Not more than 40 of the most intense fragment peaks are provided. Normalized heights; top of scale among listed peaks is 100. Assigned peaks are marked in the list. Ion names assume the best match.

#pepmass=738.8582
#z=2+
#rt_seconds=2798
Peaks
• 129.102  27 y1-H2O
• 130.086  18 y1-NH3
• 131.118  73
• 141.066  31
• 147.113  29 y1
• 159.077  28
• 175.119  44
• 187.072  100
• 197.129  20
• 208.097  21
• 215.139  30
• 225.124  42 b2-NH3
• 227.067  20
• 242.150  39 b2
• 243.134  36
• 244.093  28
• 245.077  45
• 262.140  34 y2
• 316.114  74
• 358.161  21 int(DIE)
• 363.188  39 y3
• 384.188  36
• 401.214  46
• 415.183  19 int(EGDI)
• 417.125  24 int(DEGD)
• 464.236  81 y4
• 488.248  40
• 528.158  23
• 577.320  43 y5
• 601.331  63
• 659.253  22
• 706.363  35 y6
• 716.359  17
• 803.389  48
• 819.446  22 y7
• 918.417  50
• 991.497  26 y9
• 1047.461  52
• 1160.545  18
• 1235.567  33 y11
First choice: IQDEGDIEITTDK (0.99)
Chemical formula: C61H101N15O27; Mass error: +1.8 ppm; Share of listed intensity explained: 36%; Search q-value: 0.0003; Species: Treponema denticola; Precursor neutral mass: 1475.702 Da; Stretches of unproven order: I1-Q2, D3-E4, G5-D6
Further peaks fit a co-eluting peptide: ADELEDSDLSPER, 2+, precursor 738.33. Ions: 175.119 is y1, 187.072 is b2, 316.114 is b3, 401.214 is y3, 488.248 is y4, 601.331 is y5, 716.359 is y6, 803.389 is y7, 918.417 is y8, 1047.461 is y9, 1160.545 is y10

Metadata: Origin (species): Treponema denticola ATCC 35405. enzyme=trypsin. The measurements used Q Exactive as the mass spectrometer and HCD for fragmentation.